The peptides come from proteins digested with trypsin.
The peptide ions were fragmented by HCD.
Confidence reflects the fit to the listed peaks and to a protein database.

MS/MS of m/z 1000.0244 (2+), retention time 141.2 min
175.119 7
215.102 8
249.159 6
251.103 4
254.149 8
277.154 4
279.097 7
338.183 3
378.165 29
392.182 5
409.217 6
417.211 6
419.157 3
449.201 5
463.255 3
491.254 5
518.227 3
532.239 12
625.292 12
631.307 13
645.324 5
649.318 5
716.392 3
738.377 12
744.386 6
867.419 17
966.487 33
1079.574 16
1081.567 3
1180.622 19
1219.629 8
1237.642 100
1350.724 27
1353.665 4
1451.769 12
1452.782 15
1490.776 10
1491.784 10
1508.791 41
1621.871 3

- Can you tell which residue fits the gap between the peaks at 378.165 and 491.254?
  Measured gap 113.089 versus residue mass 113.084: a match to leucine or isoleucine (L/I).

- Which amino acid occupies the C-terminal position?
  R = arginine.

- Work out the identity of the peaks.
  175.12 [y1 +R]; 338.18 [y2 +Y]; 409.22 [y3 +A]; 625.29 [y5 +SE]; 738.38 [y6 +I]; 867.42 [y7 +E]; 966.49 [y8 +V]; 1079.57 [y9 +I]; 1180.62 [y10 +T]; 1237.64 [y11 +G]; 1350.72 [y12 +I]; 1451.77 [y13 +T]; 1508.79 [y14 +G]; 1621.87 [y15 +L]; 215.10 [b2 +VD]; 378.17 [b3 +Y]; 491.25 [b4 +L]; 649.32 [b6 +GT]; 1219.63 [y11-H2O]; 1490.78 [y14-H2O]; 631.31 [b6-H2O]; 744.39 [b7-H2O]; 463.26 [a4]; 249.16 [int YL-CO]; 251.10 [int DY-CO]; 277.15 [int YL]; 279.10 [int DY]; 392.18 [int DYL]; 449.20 [int DYLG]; 1452.78 [y13 M+1]; 1491.78 [y14-H2O M+1]

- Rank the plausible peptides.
  VDYLGTIGTIVEISEAYR [firm, 99%]

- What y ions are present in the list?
  y1, y2, y3, y5, y6, y7, y8, y9, y10, y11, y12, y13, y14 and y15.